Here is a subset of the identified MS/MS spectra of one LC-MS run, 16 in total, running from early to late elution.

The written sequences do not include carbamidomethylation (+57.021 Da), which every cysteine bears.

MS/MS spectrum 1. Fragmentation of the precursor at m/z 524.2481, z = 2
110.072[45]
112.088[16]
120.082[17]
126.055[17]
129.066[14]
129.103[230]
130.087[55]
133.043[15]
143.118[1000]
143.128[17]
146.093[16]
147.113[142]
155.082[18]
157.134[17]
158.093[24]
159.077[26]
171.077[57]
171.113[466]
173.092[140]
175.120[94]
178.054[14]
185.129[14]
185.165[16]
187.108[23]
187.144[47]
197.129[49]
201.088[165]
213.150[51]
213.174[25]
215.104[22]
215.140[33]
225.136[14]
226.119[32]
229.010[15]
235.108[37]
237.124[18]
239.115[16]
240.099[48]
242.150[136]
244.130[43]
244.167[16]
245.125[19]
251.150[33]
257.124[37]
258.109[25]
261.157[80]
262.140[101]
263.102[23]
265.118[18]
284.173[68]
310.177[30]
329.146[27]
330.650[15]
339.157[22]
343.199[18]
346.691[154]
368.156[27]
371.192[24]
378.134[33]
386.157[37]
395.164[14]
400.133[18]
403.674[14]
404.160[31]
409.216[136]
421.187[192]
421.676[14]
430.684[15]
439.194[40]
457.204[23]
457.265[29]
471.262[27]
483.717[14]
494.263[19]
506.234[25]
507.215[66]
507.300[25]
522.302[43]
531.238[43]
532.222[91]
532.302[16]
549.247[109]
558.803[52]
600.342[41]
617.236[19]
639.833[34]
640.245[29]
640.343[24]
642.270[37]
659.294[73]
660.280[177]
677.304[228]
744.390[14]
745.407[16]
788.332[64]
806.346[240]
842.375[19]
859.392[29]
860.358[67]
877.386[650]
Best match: GIAEQQCNK
Posterior probability: 0.99
Peak labels:
| m/z | ion |
|---|---|
| 143.12 | a2+ |
| 877.39 | y7+ |
| 171.11 | b2+ |
| 806.35 | y6+ |
| 129.10 | y1-H2O+ |
| 677.30 | y5+ |
| 421.19 | y3+ |
| 660.28 | y5-NH3+ |
| 201.09 | int. AE |
| 147.11 | y1+ |
| 173.09 | int. AE-CO |
| 242.15 | b3+ |
| 549.25 | y4+ |
| 532.22 | y4-NH3+ |
| 261.16 | y2+ |
| 860.36 | y7-NH3+ |
| 788.33 | y6-H2O+ |
| 130.09 | y1-NH3+ |
| 240.10 | int. EQ-H2O |
| 244.13 | y2-NH3+ |
| 531.24 | y4-H2O+ |
| 439.19 | y7++ |
| 257.12 | int. QQ |
| 404.16 | y3-NH3+ |
| 329.15 | int. AEQ |
| 258.11 | int. EQ |
| 371.19 | b4+ |
| 457.20 | int. AEQQ |
| 339.16 | y5++ |
| 343.20 | a4+ |
| 157.13 | int. IA-CO |
| 430.68 | y7-NH3++ |
| 133.04 | immonium C(cam) |
| 395.16 | y6-NH3++ |
| 403.67 | y6++ |
| 185.13 | int. IA |

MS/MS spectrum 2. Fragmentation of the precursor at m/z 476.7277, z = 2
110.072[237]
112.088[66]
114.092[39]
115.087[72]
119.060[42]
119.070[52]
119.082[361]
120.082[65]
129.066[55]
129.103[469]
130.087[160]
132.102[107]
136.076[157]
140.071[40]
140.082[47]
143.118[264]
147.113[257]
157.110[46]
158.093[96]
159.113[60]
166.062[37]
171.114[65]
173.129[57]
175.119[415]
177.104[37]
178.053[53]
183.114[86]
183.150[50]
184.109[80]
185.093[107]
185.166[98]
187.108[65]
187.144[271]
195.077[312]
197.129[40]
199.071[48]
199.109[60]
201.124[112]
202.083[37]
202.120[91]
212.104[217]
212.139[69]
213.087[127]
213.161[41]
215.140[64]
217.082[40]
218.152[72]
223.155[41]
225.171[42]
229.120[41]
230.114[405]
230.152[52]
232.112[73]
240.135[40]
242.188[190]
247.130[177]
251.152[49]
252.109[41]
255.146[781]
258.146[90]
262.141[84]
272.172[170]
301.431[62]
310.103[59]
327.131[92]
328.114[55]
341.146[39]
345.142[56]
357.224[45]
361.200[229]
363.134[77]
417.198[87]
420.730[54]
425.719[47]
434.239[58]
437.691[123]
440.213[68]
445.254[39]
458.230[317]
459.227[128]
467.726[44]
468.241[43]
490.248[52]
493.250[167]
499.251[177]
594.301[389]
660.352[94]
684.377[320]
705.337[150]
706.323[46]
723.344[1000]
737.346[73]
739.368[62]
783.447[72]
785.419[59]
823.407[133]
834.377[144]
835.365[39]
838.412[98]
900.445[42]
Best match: TQETGNFR
Posterior probability: 0.98
Peak labels:
| m/z | ion |
|---|---|
| 723.34 | y6+ |
| 175.12 | y1+ |
| 230.11 | b2+ |
| 594.30 | y5+ |
| 212.10 | b2-H2O+ |
| 247.13 | y4++ |
| 493.25 | y4+ |
| 705.34 | y6-H2O+ |
| 834.38 | y7-NH3+ |
| 213.09 | b2-NH3+ |
| 158.09 | y1-NH3+ |
| 202.12 | a2+ |
| 417.20 | y7-H2O++ |
| 112.09 | immonium R-NH3 |
| 120.08 | immonium F |
| 706.32 | y6-NH3+ |
| 157.11 | y1-H2O+ |
| 467.73 | p-H2O++ |
| 341.15 | b3-H2O+ |

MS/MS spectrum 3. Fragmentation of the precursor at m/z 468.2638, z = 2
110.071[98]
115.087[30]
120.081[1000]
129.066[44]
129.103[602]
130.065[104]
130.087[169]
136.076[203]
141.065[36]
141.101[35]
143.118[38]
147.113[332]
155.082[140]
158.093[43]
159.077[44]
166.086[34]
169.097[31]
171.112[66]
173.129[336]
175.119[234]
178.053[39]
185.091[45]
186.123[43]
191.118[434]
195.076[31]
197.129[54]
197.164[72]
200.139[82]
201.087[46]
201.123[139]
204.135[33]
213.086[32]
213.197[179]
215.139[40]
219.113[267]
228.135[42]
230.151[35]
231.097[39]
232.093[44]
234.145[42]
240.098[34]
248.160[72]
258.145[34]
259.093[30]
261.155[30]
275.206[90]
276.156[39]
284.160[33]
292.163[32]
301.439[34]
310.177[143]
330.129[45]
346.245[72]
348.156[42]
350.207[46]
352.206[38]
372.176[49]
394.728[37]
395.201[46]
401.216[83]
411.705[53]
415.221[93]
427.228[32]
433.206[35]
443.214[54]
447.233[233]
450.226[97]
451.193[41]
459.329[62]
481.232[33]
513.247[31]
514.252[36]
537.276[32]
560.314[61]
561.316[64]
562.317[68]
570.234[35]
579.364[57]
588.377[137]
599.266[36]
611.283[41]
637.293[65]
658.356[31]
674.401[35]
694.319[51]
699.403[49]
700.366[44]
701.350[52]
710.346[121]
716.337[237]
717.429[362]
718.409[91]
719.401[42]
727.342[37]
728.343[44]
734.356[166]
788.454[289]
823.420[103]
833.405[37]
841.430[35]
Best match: FAEEIAKK
Posterior probability: 0.99
Peak labels:
| m/z | ion |
|---|---|
| 120.08 | immonium F |
| 129.10 | y1-H2O+ |
| 191.12 | a2+ |
| 147.11 | y1+ |
| 788.45 | y7+ |
| 219.11 | b2+ |
| 130.09 | y1-NH3+ |
| 588.38 | y5+ |
| 275.21 | y2+ |
| 346.25 | y3+ |
| 459.33 | y4+ |
| 443.21 | int. AEEI |
| 372.18 | int. EEI |
| 699.40 | y6-H2O+ |
| 350.21 | y6-H2O++ |
| 330.13 | int. AEE |
| 348.16 | b3+ |
| 394.73 | y7++ |

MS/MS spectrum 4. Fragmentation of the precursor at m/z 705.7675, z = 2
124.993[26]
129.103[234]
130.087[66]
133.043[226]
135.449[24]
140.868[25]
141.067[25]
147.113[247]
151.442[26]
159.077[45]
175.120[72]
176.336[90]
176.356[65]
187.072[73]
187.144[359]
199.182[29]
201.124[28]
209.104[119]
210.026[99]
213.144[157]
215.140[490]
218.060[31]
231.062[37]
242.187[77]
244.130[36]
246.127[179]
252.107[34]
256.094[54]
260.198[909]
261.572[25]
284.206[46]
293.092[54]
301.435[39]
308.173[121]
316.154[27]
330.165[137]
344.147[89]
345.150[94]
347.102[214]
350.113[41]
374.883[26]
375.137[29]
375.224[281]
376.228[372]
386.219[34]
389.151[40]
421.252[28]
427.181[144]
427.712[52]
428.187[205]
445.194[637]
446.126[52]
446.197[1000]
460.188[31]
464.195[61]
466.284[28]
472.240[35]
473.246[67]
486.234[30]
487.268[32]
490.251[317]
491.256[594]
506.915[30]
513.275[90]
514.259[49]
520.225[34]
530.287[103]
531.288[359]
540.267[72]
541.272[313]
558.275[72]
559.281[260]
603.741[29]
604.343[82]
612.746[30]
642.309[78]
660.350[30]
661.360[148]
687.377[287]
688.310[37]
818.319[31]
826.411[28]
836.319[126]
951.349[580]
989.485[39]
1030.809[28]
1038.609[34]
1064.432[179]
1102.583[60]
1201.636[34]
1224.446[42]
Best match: GECIDENECER
Posterior probability: 0.90
Peak labels:
| m/z | ion |
|---|---|
| 951.35 | y7+ |
| 133.04 | immonium C(cam) |
| 347.10 | b3+ |
| 1064.43 | y8+ |
| 836.32 | y6+ |
| 187.07 | b2+ |
| 175.12 | y1+ |
| 464.20 | y3+ |
| 159.08 | a2+ |
| 460.19 | b4+ |
| 818.32 | y6-H2O+ |

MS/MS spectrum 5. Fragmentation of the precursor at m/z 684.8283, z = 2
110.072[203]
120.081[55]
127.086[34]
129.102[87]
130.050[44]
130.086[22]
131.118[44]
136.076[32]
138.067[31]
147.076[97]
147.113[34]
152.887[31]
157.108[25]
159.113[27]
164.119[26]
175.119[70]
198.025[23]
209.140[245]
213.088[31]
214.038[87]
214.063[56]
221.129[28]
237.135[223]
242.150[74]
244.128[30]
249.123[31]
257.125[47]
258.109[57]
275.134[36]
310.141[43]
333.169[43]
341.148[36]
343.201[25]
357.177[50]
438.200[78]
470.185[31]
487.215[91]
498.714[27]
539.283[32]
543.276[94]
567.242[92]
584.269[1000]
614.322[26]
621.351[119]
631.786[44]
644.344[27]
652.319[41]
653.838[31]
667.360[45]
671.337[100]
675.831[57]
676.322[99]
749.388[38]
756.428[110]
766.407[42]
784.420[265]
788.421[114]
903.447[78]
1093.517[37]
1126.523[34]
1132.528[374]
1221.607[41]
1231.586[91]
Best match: HVNDDGLEQSVR
Posterior probability: 0.90
Peak labels:
| m/z | ion |
|---|---|
| 1132.53 | y10+ |
| 209.14 | a2+ |
| 237.14 | b2+ |
| 110.07 | immonium H |
| 788.42 | y7+ |
| 676.32 | p-NH3++ |
| 1231.59 | y11+ |
| 903.45 | y8+ |
| 175.12 | y1+ |
| 675.83 | p-H2O++ |
| 333.17 | b3-H2O+ |
| 157.11 | y1-H2O+ |

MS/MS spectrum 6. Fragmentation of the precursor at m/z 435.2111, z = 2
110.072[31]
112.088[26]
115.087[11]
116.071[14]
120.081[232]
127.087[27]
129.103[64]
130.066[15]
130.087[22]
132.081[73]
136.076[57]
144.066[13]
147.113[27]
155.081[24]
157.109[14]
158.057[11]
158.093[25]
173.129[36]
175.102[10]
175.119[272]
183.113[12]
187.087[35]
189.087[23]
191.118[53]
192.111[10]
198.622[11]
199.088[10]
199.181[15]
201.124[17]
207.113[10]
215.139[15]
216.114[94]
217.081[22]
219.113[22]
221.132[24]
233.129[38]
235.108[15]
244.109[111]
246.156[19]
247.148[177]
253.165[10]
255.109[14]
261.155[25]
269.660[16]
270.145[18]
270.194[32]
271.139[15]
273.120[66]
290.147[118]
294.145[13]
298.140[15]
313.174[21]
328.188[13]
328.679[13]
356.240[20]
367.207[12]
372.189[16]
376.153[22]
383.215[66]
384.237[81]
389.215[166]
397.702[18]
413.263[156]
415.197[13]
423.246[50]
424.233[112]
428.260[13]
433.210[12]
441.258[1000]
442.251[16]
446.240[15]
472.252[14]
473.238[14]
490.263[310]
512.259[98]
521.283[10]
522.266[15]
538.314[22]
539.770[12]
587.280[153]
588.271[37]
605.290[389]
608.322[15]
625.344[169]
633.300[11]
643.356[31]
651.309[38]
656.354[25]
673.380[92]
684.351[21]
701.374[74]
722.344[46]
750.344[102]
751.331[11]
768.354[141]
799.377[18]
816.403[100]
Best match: FAENFNK
Posterior probability: 0.90
Peak labels:
| m/z | ion |
|---|---|
| 120.08 | immonium F |
| 129.10 | y1-H2O+ |
| 191.12 | a2+ |
| 722.34 | y6+ |
| 651.31 | y5+ |
| 147.11 | y1+ |
| 261.16 | y2+ |
| 130.09 | y1-NH3+ |
| 219.11 | b2+ |
| 522.27 | y4+ |
| 633.30 | y5-H2O+ |
Probable second peptide in the scan: RLNGPYDTVDR (3+), giving y1+ 175.12, b2+ 270.19, y2+ 290.15, b3+ 384.24, y3+ 389.22, b4+ 441.26, y4+ 490.26, y5+ 605.29, b6+ 701.37, y6+ 768.35, b7+ 816.40

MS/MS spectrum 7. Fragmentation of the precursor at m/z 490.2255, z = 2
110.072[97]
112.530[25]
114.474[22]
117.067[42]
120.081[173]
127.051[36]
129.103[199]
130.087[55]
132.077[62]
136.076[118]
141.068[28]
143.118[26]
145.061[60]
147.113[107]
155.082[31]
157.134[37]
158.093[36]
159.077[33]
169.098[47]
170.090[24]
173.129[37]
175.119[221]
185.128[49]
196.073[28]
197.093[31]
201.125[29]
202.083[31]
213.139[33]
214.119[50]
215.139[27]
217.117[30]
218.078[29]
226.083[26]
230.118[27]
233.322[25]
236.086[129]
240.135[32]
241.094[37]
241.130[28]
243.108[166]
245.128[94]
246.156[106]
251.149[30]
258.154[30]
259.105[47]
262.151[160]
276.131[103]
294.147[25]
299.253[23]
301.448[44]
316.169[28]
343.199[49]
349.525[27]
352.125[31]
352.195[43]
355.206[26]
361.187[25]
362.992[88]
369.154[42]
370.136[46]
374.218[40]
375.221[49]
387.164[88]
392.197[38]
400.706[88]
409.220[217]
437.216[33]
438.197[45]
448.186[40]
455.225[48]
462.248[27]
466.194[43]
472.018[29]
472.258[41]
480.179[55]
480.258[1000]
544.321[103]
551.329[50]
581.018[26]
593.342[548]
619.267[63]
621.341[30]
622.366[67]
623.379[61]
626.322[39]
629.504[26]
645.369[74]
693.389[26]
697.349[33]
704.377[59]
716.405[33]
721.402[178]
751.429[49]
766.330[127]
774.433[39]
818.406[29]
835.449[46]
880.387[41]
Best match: VNFEEDAR
Posterior probability: 0.90
Peak labels:
| m/z | ion |
|---|---|
| 175.12 | y1+ |
| 120.08 | immonium F |
| 766.33 | y6+ |
| 246.16 | y2+ |
| 619.27 | b5+ |
| 214.12 | b2+ |
| 880.39 | y7+ |
| 158.09 | y1-NH3+ |
| 197.09 | b2-NH3+ |
| 361.19 | b3+ |

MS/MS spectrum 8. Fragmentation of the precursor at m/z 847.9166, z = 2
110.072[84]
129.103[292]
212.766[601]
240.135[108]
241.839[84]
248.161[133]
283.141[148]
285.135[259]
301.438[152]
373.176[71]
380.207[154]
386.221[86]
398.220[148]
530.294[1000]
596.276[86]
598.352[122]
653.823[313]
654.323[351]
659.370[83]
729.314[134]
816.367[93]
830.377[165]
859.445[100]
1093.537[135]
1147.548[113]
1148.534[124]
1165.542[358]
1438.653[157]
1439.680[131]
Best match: KQSEEAYDTIPGQTK
Posterior probability: 0.90
Peak labels:
| m/z | ion |
|---|---|
| 530.29 | y5+ |
| 1165.54 | b10+ |
| 129.10 | y1-H2O+ |
| 1438.65 | y13+ |
| 283.14 | int. PGQ |
| 1093.54 | y10+ |
| 248.16 | y2+ |
| 1148.53 | b10-NH3+ |
| 1147.55 | b10-H2O+ |
| 240.14 | b2-NH3+ |
| 859.45 | y8+ |

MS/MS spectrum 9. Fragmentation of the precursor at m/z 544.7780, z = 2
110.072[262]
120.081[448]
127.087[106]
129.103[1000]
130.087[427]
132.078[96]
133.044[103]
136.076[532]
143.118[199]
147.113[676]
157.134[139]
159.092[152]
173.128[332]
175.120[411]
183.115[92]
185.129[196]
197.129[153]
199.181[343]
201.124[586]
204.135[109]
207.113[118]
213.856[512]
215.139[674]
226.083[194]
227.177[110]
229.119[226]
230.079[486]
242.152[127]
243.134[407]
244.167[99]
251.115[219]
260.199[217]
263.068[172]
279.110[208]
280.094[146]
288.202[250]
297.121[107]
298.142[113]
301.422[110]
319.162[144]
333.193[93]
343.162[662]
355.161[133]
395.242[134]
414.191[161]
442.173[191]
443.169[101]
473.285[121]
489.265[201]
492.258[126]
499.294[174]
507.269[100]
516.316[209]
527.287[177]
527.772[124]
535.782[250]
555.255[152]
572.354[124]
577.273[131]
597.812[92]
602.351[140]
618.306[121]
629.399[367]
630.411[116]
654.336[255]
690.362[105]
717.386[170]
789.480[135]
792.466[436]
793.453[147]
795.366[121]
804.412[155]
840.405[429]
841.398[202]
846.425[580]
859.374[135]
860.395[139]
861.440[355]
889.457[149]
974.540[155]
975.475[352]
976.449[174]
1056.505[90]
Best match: IEEDIDNLK
Posterior probability: 0.99
Peak labels:
| m/z | ion |
|---|---|
| 129.10 | y1-H2O+ |
| 147.11 | y1+ |
| 215.14 | a2+ |
| 343.16 | int. IDN |
| 846.43 | y7+ |
| 130.09 | y1-NH3+ |
| 243.13 | b2+ |
| 975.48 | y8+ |
| 535.78 | p-H2O++ |
| 260.20 | y2+ |
| 489.27 | y4+ |
| 717.39 | y6+ |
| 602.35 | y5+ |

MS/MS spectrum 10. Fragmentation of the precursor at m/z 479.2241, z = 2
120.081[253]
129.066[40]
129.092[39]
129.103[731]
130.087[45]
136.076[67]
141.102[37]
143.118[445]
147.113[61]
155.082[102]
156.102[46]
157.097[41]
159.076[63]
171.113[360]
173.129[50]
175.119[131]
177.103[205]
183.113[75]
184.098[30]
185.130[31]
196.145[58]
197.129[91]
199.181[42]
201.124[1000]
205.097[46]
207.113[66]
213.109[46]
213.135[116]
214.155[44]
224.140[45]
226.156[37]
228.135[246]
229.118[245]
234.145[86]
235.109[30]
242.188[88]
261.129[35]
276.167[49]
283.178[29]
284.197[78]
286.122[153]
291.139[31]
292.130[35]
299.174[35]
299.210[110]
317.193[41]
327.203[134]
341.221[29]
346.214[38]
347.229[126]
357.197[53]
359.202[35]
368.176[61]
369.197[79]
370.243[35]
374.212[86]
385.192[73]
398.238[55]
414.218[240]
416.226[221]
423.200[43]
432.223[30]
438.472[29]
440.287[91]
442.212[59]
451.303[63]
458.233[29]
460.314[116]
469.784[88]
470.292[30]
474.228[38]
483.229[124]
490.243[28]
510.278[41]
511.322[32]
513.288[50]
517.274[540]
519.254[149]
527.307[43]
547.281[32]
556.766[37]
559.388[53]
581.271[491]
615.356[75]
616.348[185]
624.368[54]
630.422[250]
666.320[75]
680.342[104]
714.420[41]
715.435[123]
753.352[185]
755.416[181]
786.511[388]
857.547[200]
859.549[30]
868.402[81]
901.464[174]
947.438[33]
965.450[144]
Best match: GFSFSDAAR
Posterior probability: 0.90
Peak labels:
| m/z | ion |
|---|---|
| 120.08 | immonium F |
| 177.10 | a2+ |
| 753.35 | y7+ |
| 519.25 | y5+ |
| 175.12 | y1+ |
| 666.32 | y6+ |
| 368.18 | y7-H2O++ |
| 205.10 | b2+ |
| 317.19 | y3+ |
| 292.13 | b3+ |
| 432.22 | y4+ |
Probable second peptide in the scan: VAGVAVIISK (2+), giving y1+ 147.11, b2+ 171.11, b3+ 228.14, y2+ 234.15, b4+ 327.20, y3+ 347.23, b5+ 398.24, y4+ 460.31, y6+ 630.42, y8+ 786.51, y9+ 857.55

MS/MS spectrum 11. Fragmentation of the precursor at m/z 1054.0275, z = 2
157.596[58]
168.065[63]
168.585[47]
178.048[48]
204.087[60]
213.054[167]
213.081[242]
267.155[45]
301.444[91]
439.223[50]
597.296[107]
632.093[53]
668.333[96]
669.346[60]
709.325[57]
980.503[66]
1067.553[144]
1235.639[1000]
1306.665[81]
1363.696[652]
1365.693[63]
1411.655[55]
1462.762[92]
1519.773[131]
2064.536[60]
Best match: LSSADNGVGAPASGAALAGTYTR
Posterior probability: 0.90
Peak labels:
| m/z | ion |
|---|---|
| 1235.64 | y13+ |
| 1363.70 | y15+ |
| 1067.55 | y11+ |
| 1519.77 | y17+ |
| 597.30 | y5+ |
| 668.33 | y6+ |
| 1462.76 | y16+ |
| 1306.67 | y14+ |
| 980.50 | y10+ |
| 439.22 | y3+ |

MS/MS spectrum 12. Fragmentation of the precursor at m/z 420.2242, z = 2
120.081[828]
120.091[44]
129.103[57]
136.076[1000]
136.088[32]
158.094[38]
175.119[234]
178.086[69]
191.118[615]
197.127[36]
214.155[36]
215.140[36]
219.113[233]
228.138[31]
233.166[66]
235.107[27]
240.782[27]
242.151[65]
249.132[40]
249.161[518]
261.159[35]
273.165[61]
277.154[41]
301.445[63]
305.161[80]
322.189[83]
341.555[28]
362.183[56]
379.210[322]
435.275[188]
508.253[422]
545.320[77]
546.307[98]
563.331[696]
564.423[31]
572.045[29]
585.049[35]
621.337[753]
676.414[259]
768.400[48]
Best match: AFLEGFR
Posterior probability: 0.99
Peak labels:
| m/z | ion |
|---|---|
| 120.08 | immonium F |
| 621.34 | y5+ |
| 191.12 | a2+ |
| 508.25 | y4+ |
| 379.21 | y3+ |
| 175.12 | y1+ |
| 219.11 | b2+ |
| 322.19 | y2+ |
| 305.16 | y2-NH3+ |
| 233.17 | int. FL-CO |
| 362.18 | y3-NH3+ |
| 768.40 | y6+ |
| 158.09 | y1-NH3+ |
| 261.16 | int. FL |

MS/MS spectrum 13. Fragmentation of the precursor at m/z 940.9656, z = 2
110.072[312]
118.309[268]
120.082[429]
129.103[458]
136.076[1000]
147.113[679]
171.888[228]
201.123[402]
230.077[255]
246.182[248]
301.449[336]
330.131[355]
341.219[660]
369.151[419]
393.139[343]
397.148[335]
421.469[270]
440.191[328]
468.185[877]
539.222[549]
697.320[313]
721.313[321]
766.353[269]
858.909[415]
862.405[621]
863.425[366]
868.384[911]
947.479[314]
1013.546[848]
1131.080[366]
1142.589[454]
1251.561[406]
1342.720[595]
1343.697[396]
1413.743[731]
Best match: GSDHAASLEPDELAELVK
Posterior probability: 0.90
Peak labels:
| m/z | ion |
|---|---|
| 868.38 | b9+ |
| 468.19 | b5+ |
| 1013.55 | y9+ |
| 1413.74 | y13+ |
| 147.11 | y1+ |
| 1342.72 | y12+ |
| 539.22 | b6+ |
| 129.10 | y1-H2O+ |
| 1142.59 | y10+ |
| 369.15 | a4+ |
| 858.91 | b17-H2O++ |
| 201.12 | int. SL |
| 397.15 | b4+ |
| 440.19 | a5+ |
| 721.31 | b8-H2O+ |
| 697.32 | b14++ |
| 110.07 | immonium H |
| 246.18 | y2+ |

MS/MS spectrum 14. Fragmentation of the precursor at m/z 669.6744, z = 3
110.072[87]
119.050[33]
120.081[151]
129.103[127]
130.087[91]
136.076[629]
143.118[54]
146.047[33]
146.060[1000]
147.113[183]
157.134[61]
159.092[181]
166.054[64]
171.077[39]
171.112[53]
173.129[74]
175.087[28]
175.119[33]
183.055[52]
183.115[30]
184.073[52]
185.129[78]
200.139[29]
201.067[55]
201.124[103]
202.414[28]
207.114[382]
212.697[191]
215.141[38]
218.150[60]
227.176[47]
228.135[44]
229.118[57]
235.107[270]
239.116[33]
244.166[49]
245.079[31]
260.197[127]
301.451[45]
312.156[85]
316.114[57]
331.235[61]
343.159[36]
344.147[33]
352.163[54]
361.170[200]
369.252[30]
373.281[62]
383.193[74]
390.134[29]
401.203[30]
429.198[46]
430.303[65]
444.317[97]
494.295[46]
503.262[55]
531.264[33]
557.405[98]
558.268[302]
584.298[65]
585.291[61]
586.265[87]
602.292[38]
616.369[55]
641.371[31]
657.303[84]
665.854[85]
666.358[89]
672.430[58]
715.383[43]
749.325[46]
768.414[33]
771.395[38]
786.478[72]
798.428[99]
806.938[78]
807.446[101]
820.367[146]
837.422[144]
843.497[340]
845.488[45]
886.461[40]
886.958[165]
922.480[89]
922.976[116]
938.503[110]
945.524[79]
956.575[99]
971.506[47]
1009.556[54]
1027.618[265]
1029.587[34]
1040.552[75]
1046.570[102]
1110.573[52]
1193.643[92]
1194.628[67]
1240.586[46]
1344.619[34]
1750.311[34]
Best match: YAVDEVHFTTDIADVLAK
Posterior probability: 0.99
Peak labels:
| m/z | ion |
|---|---|
| 136.08 | immonium Y |
| 207.11 | a2+ |
| 235.11 | b2+ |
| 147.11 | y1+ |
| 886.96 | y16++ |
| 120.08 | immonium F |
| 837.42 | y15++ |
| 129.10 | y1-H2O+ |
| 922.98 | y17++ iso1 |
| 201.12 | y2-NH3+ |
| 1046.57 | y10+ |
| 1193.64 | y11+ |
| 130.09 | y1-NH3+ |
| 922.48 | y17++ |
| 666.36 | y12++ iso1 |
| 110.07 | immonium H |
| 665.85 | y12++ |
| 945.52 | y9+ |
| 430.30 | y4+ |
| 331.24 | y3+ |
| 218.15 | y2+ |
| 616.37 | y6+ |
| 715.38 | y13++ |
| 771.40 | y14-NH3++ |
| 344.15 | int. VDE |
| 401.20 | int. TDIA |
| 200.14 | y2-H2O+ |

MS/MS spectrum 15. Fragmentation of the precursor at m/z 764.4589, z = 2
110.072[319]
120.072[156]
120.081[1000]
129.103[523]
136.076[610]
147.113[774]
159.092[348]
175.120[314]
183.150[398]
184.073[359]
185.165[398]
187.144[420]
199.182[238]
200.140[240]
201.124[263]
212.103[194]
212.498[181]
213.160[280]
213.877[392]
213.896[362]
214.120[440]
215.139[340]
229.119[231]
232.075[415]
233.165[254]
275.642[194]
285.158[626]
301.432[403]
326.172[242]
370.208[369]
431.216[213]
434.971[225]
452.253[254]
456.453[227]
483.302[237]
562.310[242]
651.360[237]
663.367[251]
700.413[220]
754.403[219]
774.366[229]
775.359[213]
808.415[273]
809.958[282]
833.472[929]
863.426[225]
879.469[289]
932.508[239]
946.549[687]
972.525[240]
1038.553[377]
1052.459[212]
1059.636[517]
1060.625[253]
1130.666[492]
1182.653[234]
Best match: VNALAILGITGSSLAK
Posterior probability: 0.99
Peak labels:
| m/z | ion |
|---|---|
| 833.47 | y9+ |
| 147.11 | y1+ |
| 946.55 | y10+ |
| 285.16 | b3+ |
| 129.10 | y1-H2O+ |
| 1059.64 | y11+ |
| 1130.67 | y12+ |
| 214.12 | b2+ |
| 370.21 | int. NALA |
| 201.12 | y2-NH3+ |
| 452.25 | b5-NH3+ |
| 663.37 | y7+ |
| 562.31 | y6+ |
| 200.14 | y2-H2O+ |

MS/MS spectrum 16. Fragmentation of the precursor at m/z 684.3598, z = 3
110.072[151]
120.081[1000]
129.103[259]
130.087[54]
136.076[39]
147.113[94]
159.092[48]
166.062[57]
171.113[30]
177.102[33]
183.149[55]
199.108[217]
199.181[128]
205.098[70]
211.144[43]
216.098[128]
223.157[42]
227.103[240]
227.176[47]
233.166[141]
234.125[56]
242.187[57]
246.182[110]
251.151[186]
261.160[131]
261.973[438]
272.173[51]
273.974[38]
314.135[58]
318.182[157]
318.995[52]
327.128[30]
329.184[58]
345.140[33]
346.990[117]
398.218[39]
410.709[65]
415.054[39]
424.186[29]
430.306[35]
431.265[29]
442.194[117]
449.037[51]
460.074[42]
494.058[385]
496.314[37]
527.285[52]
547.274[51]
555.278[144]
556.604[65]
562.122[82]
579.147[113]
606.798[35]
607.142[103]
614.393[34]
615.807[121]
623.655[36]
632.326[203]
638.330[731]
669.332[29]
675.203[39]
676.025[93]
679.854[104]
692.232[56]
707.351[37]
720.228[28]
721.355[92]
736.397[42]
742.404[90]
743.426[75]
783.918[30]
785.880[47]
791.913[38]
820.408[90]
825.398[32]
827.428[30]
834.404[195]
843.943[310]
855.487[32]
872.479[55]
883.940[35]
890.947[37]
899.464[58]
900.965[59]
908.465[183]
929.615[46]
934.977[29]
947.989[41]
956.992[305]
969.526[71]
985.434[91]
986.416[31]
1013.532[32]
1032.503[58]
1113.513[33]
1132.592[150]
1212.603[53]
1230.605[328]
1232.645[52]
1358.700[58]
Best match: LHFSPTHVYNLGNWIPR
Posterior probability: 0.99
Peak labels:
| m/z | ion |
|---|---|
| 120.08 | immonium F |
| 251.15 | b2+ |
| 110.07 | immonium H |
| 1132.59 | y9+ |
| 742.40 | y6+ |
| 820.41 | b7+ |
| 969.53 | y8+ |
| 410.71 | b7++ |
| 900.97 | y15++ |
| 234.13 | b4-H2O++ |
| 272.17 | y2+ |
| 159.09 | immonium W |
| 223.16 | a2+ |
| 398.22 | b3+ |
| 136.08 | immonium Y |
| 825.40 | b14-NH3++ |
| 855.49 | y7+ |
| 783.92 | y13++ |
| 827.43 | y14++ |

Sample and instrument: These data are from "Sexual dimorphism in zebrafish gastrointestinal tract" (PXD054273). Sample species: Danio rerio. Conditions of this sample: material: gastrointestinal tract. Proteins were subjected to digestion with trypsin. Which instrument and fragmentation? Q Exactive HF and HCD.